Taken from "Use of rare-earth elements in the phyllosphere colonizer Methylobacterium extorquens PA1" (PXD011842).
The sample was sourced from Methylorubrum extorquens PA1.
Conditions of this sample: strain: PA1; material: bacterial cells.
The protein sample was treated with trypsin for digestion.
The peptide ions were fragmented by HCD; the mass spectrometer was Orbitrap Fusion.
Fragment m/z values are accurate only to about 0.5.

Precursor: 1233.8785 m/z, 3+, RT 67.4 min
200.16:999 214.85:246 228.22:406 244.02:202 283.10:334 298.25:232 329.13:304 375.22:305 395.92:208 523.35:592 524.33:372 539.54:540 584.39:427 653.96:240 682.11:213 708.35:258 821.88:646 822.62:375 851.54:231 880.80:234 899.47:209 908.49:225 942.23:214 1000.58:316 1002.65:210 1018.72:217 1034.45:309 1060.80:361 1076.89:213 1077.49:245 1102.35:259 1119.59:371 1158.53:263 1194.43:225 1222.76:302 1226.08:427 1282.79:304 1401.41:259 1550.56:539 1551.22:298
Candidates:
1) [Carbamidomethyl]-GLTGTDPEAIEGDSTFEGDVENETTPEGGVDPNHR (40%)
2) anything else (60%)
Precursor neutral mass: 3698.614 Da
Fragment matches:
mz,ion
200.16,a2
228.22,b2
329.13,b3
523.35,y4
539.54,y10 2+
584.39,b6-H2O
851.54,y8
880.80,b17-H2O 2+
899.47,b9
1077.49,y10
1158.53,y33 3+
1194.43,y22 2+
1401.41,y26 2+